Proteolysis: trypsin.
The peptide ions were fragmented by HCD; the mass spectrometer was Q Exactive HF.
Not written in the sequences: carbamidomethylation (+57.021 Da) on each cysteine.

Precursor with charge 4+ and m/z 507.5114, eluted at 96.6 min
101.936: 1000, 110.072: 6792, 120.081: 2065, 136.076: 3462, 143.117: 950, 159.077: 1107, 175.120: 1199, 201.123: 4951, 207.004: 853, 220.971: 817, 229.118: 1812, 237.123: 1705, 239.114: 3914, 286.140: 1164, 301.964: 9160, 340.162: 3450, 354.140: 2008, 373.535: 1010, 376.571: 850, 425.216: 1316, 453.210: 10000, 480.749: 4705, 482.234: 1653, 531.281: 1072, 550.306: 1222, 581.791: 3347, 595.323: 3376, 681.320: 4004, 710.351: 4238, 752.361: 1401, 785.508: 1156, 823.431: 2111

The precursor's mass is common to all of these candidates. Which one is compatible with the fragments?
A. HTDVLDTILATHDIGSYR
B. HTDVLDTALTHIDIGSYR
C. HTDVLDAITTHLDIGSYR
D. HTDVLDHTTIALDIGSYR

It is C, HTDVLDAITTHLDIGSYR. Match counts for b and y ions: 9 for A, 12 for B, 14 for C and 10 for D.

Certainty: almost certain
Fragment annotation: 110.072: Imm-H; 136.076: Imm-Y; 175.120: y1+; 201.123: int(LD-CO); 229.118: int(LD); 239.114: b2+; 286.140: int(DIG); 340.162: int(TTH); 354.140: b3+; 425.216: y3+; 453.210: b4+; 480.749: y8++; 482.234: y4+; 531.281: y9++; 581.791: y10++; 595.323: y5+; 681.320: b6+; 710.351: y6+; 752.361: b7+; 823.431: y7+